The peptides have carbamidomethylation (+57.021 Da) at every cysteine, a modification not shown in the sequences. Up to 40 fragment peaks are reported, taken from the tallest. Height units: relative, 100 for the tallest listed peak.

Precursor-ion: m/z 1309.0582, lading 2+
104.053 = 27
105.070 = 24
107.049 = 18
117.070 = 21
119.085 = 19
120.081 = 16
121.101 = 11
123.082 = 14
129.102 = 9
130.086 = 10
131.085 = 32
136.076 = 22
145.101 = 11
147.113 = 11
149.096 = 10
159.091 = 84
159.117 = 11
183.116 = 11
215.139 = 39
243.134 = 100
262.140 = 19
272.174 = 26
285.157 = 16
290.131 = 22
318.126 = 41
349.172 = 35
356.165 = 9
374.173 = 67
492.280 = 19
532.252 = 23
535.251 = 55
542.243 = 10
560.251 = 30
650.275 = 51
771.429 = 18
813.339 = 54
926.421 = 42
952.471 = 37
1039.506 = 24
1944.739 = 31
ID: EIMWINDCEEEELLYDWSDK
Estimated confidence: firm, 99%
Mods: only the fixed ones
Molecular formula: C115H165N25O41S2
Theoretical neutral mass: 2616.1036 Da
Matched intensity: 67%
Bond coverage: 11 of 19
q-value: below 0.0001
Protein: Desmoplakin (DSP, P15924)
Organism: Homo sapiens
Precursor neutral mass: 2616.102 Da
Residues whose order the peaks leave open: E1-I2, I5-E12
Fragment annotation:
104.053 = 27 <imm(M)>
105.070 = 24 <n/a>
107.049 = 18 <n/a>
117.070 = 21 <n/a>
119.085 = 19 <n/a>
120.081 = 16 <n/a>
121.101 = 11 <n/a>
123.082 = 14 <n/a>
129.102 = 9 <y1-H2O>
130.086 = 10 <y1-NH3>
131.085 = 32 <n/a>
136.076 = 22 <imm(Y)>
145.101 = 11 <n/a>
147.113 = 11 <y1>
149.096 = 10 <n/a>
159.091 = 84 <imm(W)>
159.117 = 11 <n/a>
183.116 = 11 <n/a>
215.139 = 39 <a2>
243.134 = 100 <b2>
262.140 = 19 <y2>
272.174 = 26 <n/a>
285.157 = 16 <n/a>
290.131 = 22 <internal MW-CO>
318.126 = 41 <internal MW>
349.172 = 35 <y3>
356.165 = 9 <b3-H2O>
374.173 = 67 <b3>
492.280 = 19 <n/a>
532.252 = 23 <n/a>
535.251 = 55 <y4>
542.243 = 10 <b4-H2O>
560.251 = 30 <b4>
650.275 = 51 <y5>
771.429 = 18 <n/a>
813.339 = 54 <y6>
926.421 = 42 <y7>
952.471 = 37 <n/a>
1039.506 = 24 <y8>
1944.739 = 31 <n/a>

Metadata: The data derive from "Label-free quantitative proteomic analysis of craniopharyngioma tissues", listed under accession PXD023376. The sample was prepared from Homo sapiens. Experimental condition: material: tumor tissue; clinical group: papillary craniopharyngioma. Digestion was done with trypsin. Data were collected with HCD fragmentation on Q Exactive Plus.